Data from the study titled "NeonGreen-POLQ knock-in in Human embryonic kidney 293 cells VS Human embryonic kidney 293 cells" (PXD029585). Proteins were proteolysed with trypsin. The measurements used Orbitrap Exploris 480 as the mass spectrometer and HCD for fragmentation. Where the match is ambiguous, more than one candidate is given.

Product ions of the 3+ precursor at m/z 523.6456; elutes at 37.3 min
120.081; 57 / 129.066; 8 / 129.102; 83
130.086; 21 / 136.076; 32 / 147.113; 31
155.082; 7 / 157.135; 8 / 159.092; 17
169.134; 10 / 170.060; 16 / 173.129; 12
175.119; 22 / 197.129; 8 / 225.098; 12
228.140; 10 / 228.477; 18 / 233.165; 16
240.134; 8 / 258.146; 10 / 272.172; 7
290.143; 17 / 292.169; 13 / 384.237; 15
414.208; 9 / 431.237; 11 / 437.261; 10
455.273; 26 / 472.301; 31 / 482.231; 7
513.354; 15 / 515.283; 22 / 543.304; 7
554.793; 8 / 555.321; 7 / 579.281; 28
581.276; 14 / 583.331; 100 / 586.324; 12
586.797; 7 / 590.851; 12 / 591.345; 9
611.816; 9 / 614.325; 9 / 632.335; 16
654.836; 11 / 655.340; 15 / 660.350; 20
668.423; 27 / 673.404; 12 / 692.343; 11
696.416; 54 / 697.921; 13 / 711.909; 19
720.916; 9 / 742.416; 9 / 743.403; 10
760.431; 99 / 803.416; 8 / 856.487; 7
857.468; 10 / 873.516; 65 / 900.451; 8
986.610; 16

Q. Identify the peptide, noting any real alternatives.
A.
1. RLNAQILSQRIEK - 99%

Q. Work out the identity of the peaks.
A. y(1)-H2O (129.102); y(1)-NH3 (130.086); y(1) (147.113); b(4)^2+ (228.140); y(2)-H2O (258.146); b(5)^2+ (292.169); b(3) (384.237); y(7)^2+ (437.261); b(4) (455.273); b(5) (583.331); b(10)^2+ (590.851); a(6) (668.423); y(5) (673.404); b(6) (696.416); b(12)^2+ (711.909); y(6)-H2O (742.416); y(6)-NH3 (743.403); y(6) (760.431); y(7)-NH3 (856.487); y(7) (873.516)

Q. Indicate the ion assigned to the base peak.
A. Peak m/z 583.331 -> b(5): the first 5 residues (RLNAQ), charge 1+.

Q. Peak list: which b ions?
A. b3, b4, b5, b6, b10 and b12.

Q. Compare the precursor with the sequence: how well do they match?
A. Against the calculated m/z of 523.6459, the error is -0.5 ppm.

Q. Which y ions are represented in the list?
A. y1, y5, y6 and y7.